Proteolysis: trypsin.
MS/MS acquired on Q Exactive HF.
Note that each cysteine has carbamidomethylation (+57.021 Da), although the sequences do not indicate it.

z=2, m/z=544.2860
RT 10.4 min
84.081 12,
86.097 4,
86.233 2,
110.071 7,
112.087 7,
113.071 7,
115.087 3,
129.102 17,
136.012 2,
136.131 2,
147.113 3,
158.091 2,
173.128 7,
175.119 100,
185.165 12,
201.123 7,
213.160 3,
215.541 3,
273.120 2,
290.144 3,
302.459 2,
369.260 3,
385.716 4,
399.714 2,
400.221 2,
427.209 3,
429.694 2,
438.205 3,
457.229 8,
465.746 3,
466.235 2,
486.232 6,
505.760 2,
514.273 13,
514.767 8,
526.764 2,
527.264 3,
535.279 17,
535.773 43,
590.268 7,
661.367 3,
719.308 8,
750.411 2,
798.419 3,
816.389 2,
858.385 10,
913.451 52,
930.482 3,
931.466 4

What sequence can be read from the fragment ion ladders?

The neutral mass calculated from the precursor m/z 544.2860 and charge 2+ is 1086.557 Da.

y series, read from the C-terminus, beginning at water plus a proton (19.018):
y1 175.119: +156.101 = R
y2 290.144: +115.025 = D
y3 427.209: +137.065 = H
y4 590.268: +163.059 = Y
y5 719.308: +129.040 = E
Final y -> MH+: 368.26 = an unresolved gap

Series: b; read from: N-terminus; start: a proton (1.007):
b2 213.160: +212.153 = possibly L/I + V (order not shown)
b3 369.260: +156.100 = R
b5 661.367: +292.107 = possibly E + Y (order not shown)
b6 798.419: +137.052 = H
b7 913.451: +115.032 = D
Going from the last b ion to the whole peptide (MH+ minus water): 156.10 = R

Together the steps give <gap 212.153>REYHDR, with each open stretch written as its mass.

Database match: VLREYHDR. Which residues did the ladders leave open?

212.153 Da is VL, whose residues add up to 212.152.
The whole peptide comes to 1086.557 Da, against 1086.557 measured.

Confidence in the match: 0.99
Peak identities: 175.119 y(1); 913.451 b(7); 535.773 precursor-NH3(2+); 535.279 precursor-H2O(2+); 185.165 a(2); 858.385 y(6)-NH3; 719.308 y(5); 457.229 b(7)(2+); 112.087 immonium R-NH3; 590.268 y(4); 110.071 immonium H; 486.232 y(7)-NH3(2+); 86.097 immonium L/I; 798.419 b(6); 369.260 b(3); 213.160 b(2); 661.367 b(5); 427.209 y(3); 290.144 y(2); 438.205 y(6)(2+); 273.120 y(2)-NH3; 429.694 y(6)-NH3(2+); 158.091 y(1)-NH3; 399.714 b(6)(2+)